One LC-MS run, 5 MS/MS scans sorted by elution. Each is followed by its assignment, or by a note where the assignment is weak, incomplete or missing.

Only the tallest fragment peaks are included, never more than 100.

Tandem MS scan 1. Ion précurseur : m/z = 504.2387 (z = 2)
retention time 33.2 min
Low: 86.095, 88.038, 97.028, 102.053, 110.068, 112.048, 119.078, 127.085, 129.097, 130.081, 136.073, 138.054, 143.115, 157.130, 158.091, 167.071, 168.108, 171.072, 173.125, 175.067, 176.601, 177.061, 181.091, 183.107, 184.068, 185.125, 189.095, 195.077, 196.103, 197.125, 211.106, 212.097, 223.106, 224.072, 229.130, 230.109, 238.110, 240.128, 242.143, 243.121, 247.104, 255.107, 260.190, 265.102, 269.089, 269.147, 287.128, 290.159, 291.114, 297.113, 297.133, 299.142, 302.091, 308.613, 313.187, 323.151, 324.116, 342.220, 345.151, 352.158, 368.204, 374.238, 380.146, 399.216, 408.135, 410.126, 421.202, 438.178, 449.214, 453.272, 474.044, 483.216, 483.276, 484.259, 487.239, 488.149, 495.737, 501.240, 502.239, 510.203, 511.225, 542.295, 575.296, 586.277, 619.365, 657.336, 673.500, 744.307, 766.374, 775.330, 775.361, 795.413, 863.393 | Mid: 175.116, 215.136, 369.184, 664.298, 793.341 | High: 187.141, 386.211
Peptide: TLEYDPNR
How sure: 98%
Other candidates: n/a
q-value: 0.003; From protein: Large ribosomal subunit protein uL2 (rplB, A0A4R9L8R0)
Assigned peaks: L/I immonium 86.095, D immonium 88.038, E immonium 102.053, Y immonium 136.073, y1-NH3 158.091, y1 175.116, a2 187.141, b2-H2O 197.125, b2 215.136, y3-NH3 369.184, y3 386.211, internal-EYD 408.135, y4 501.240, y5 664.298, y6-H2O 775.330, y6 793.341

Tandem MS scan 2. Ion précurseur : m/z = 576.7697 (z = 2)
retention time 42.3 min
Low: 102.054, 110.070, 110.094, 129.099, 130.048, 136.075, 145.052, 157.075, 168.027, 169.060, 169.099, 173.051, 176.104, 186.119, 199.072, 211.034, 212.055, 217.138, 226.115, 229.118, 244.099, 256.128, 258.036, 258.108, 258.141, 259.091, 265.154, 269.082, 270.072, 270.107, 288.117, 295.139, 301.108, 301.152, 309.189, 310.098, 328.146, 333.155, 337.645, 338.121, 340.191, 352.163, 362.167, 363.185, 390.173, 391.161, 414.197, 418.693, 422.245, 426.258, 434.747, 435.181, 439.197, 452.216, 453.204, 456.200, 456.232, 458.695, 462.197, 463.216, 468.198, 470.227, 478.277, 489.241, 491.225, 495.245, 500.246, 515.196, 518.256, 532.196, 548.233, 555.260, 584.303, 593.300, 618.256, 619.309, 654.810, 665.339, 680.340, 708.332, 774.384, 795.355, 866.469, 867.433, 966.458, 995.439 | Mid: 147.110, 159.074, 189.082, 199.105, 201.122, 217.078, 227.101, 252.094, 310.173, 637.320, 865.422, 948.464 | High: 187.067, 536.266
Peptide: GETDLTPEYK
How sure: 99%
Other candidates: n/a
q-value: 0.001
Assigned peaks: E immonium 102.054, Y immonium 136.075, y1 147.110, a2 159.074, b2-H2O 169.060, b2 187.067, b3-H2O 270.107, b3 288.117, y2 310.173, internal-TPE 328.146, y4-H2O 518.256, y4 536.266, y5-H2O 619.309, y5 637.320, y7 865.422, y8-H2O 948.464

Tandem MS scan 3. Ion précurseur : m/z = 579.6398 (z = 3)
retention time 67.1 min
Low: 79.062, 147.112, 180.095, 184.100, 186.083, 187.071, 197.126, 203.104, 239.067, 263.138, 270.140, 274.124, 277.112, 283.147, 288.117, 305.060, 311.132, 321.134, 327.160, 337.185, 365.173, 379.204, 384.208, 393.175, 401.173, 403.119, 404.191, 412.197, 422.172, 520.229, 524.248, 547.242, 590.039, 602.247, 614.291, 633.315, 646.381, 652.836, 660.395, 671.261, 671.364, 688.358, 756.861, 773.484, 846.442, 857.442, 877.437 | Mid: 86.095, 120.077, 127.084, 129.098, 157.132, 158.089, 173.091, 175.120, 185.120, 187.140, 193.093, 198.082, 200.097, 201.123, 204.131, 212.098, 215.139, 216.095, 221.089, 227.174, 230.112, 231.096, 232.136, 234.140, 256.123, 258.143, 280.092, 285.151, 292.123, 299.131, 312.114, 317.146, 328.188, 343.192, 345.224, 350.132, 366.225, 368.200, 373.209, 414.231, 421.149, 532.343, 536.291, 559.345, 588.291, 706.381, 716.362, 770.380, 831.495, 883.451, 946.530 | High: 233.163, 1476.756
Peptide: FITAGSVDDGKSTLIGR
How sure: 99%
Other candidates: n/a
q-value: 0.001
Assigned peaks: L/I immonium 86.095, F immonium 120.077, y1-NH3 158.089, y1 175.120, internal-AGS 216.095, internal-TAG 230.112, y2 232.136, a2 233.163, y3 345.224, y5 559.345, y6 646.381, y13^2 652.836, y14^2 688.358, y8 831.495, y9 946.530, y15 1476.756

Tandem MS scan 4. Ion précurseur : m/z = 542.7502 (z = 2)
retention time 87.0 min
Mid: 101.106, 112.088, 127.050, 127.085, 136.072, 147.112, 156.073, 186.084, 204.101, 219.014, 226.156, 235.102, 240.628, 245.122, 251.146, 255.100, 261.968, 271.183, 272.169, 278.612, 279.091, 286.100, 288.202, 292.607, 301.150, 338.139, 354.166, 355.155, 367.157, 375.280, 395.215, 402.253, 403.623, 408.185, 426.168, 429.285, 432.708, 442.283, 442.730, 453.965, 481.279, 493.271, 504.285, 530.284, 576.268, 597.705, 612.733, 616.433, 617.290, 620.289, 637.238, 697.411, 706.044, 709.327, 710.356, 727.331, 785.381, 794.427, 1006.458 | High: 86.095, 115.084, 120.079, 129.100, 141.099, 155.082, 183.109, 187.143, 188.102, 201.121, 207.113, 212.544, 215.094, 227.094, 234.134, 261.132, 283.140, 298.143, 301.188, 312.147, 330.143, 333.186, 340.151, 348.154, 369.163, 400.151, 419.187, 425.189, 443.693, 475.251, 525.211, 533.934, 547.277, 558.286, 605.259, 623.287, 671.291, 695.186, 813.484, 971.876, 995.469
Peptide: KNHDDSSGPK
How sure: 90%
Other candidates: n/a
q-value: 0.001; From protein: Exodeoxyribonuclease V subunit gamma (DLM75_19190, A0A396Z0D6)
Assigned peaks: a1 101.106, y1 147.112, y2-H2O 226.156, y3 301.188, y5 475.251

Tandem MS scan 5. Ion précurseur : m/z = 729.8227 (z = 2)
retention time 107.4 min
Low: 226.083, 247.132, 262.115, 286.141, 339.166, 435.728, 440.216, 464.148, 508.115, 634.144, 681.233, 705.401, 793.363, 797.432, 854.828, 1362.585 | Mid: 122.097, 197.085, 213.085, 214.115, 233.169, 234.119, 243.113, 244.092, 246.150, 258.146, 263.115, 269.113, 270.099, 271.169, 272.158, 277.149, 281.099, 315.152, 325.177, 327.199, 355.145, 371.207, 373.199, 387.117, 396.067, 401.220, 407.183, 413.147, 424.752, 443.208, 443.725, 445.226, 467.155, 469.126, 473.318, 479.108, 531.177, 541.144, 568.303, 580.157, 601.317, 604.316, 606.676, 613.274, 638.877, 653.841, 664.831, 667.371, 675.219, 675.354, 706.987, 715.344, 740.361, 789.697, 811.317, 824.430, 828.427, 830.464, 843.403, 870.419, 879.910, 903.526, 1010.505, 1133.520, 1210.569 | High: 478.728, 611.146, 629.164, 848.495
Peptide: unidentified

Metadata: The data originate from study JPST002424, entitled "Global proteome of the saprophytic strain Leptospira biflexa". The sample: organism: Leptospira biflexa; strain: serovar Patoc strain Patoc 1 (Paris); fraction: gel section 5. For digestion, trypsin was used. The mass spectrometer was Q Exactive.